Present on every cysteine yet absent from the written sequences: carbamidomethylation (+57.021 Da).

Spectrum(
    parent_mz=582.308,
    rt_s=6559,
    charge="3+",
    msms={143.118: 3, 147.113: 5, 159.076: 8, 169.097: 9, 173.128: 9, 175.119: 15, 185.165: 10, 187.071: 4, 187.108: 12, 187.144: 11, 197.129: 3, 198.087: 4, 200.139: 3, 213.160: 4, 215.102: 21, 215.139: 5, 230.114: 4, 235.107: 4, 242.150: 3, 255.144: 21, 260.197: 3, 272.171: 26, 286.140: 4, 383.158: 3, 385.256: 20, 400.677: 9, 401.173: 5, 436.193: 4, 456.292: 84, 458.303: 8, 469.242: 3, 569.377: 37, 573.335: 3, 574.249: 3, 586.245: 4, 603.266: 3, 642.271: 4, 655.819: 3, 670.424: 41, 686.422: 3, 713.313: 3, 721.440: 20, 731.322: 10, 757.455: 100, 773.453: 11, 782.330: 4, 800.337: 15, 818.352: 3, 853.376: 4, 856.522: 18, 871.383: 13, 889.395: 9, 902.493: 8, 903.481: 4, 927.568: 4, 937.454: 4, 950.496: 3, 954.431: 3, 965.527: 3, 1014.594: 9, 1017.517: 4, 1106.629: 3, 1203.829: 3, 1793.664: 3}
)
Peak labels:
* 159.076 = TG internal
* 175.119 = y1
* 187.071 = DA internal
* 187.108 = a2
* 187.144 = TL-CO internal
* 197.129 = TL-H2O internal
* 215.102 = b2
* 215.139 = TL internal
* 230.114 = TGA internal
* 255.144 = y2-NH3
* 272.171 = y2
* 286.140 = b3
* 383.158 = b4-H2O
* 385.256 = y3
* 401.173 = b4
* 456.292 = y4
* 569.377 = y5
* 603.266 = b6
* 642.271 = b7-H2O
* 670.424 = y6
* 713.313 = b8-H2O
* 731.322 = b8
* 757.455 = y7
* 800.337 = b9-H2O
* 818.352 = b9
* 856.522 = y8
* 871.383 = b10-H2O
* 889.395 = b10
* 927.568 = y9
* 1014.594 = y10
Proposed sequence: VDADTTGASAVSTLALPR
Confidence: 0.99
Mods: none
Formula: C73H125N21O28
Calculated monoisotopic mass: 1743.9003 Da
Intensity explained: 75%
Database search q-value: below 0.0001
Protein match: Putative UVB-resistance protein (Bd2486, Q6MKB8)
Location: 55-72
Taxon: Bdellovibrio bacteriovorus
Observed mass: 1743.902 Da
Stretches of unproven order: V1-D2, G7-A8

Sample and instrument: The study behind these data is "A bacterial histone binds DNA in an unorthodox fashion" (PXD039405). Conditions of this sample: organism: Bdellovibrio bacteriovorus; material: cells; extract: whole cell extract; method: Q Exactive, HCD, 120 min gradient. Proteins were proteolysed with trypsin. Fragmentation technique: HCD.